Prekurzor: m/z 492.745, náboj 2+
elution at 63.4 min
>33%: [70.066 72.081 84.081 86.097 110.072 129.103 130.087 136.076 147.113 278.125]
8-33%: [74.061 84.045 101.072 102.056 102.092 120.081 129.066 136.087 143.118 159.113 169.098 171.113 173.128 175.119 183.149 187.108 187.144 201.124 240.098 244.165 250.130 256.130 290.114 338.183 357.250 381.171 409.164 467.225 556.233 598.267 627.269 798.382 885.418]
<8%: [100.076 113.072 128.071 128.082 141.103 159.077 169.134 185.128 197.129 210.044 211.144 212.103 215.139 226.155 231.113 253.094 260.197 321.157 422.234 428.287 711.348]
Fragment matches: 86.097 Imm-L/I | 72.081 Imm-V | 136.076 Imm-Y | 175.119 y1 | 159.113 a2 | 798.382 y6 | 84.045 Imm-E-H2O | 338.183 y2 | 885.418 y7 | 598.267 y4 | 187.108 b2 | 102.056 Imm-E | 256.130 b3-H2O | 169.098 b2-H2O | 467.225 y3 | 321.157 y2-NH3 | 711.348 y5
Peptide candidates:
- VSSLMEYR, 0.99
Modified residues: none | Chemical formula: C42H69N11O14S | Calculated mass: 983.4746 Da | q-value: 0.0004 | Species: Caenorhabditis elegans | Precursor neutral mass: 983.475 Da

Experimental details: Species in the dataset: Caenorhabditis elegans and Homo sapiens. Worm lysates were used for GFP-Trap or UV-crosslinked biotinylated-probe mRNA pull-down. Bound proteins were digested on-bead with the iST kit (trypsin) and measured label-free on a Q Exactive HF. Digestion was done with trypsin. Mass spectrometer: Q Exactive HF. Fragmentation method: HCD.